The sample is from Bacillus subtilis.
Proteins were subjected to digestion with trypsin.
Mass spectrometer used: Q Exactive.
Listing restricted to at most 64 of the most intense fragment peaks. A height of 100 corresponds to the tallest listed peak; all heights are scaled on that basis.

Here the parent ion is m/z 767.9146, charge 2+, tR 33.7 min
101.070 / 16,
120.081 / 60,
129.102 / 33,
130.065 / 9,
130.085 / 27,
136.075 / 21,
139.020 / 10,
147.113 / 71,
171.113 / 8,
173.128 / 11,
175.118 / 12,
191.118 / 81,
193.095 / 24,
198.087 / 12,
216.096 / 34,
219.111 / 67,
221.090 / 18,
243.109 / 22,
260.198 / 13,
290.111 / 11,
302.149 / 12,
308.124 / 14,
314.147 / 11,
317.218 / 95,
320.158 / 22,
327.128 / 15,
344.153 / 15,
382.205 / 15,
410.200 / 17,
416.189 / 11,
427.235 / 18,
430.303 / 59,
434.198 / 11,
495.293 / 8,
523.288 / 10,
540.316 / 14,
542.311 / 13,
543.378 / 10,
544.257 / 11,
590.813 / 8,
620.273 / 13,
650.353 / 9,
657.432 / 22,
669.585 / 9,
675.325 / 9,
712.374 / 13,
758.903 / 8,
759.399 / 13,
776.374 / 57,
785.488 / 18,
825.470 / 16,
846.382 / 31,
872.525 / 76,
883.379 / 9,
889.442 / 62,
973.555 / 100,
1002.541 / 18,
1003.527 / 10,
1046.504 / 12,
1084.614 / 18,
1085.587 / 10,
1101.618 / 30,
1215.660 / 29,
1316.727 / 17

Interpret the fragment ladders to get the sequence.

The neutral mass calculated from the precursor m/z 767.9146 and charge 2+ is 1533.815 Da.

y series, C-terminal residue first, counted from water plus a proton (19.018):
y1 147.113: +128.095 = K
y2 260.198: +113.085 = L/I
y3 317.218: +57.020 = G
y4 430.303: +113.085 = L/I
y5 543.378: +113.075 = L/I
y6 657.432: +114.054 = N
y7 785.488: +128.056 = Q
y8 872.525: +87.037 = S
y9 973.555: +101.030 = T
y10 1101.618: +128.063 = Q
y11 1215.660: +114.042 = N
y12 1316.727: +101.067 = T
Beyond the last y ion, up to the whole peptide (MH+): 218.09 = a mass that would fit A + F

b series, N-terminal residue first, counted from a proton (1.007):
b2 219.111: +218.104 = a mass that would fit A + F
b3 320.158: +101.047 = T
b4 434.198: +114.040 = N

Reading, N- to C-terminus: <gap 218.104>TNQTSQNLLGLK (unresolved stretches are given as masses). Any L could be I.

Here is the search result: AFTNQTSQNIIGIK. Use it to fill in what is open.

- AF: calculated 218.106, observed 218.104
Total: 1533.815 Da calculated, 1533.815 Da from the precursor.

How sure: 99%
Annotation: 101.070 immonium Q, 120.081 immonium F, 129.102 y1-H2O, 130.085 y1-NH3, 147.113 y1, 171.113 int. IG, 191.118 a2, 198.087 int. TN-H2O, 216.096 int. TN, 219.111 b2, 243.109 int. NQ, 260.198 y2, 302.149 b3-H2O, 317.218 y3, 320.158 b3, 344.153 int. TNQ, 416.189 b4-H2O, 430.303 y4, 434.198 b4, 542.311 y10-H2O++, 543.378 y5, 544.257 b5-H2O, 650.353 y12-NH3++, 657.432 y6, 758.903 precursor-H2O++, 759.399 precursor-NH3++, 785.488 y7, 872.525 y8, 973.555 y9, 1084.614 y10-NH3, 1101.618 y10, 1215.660 y11, 1316.727 y12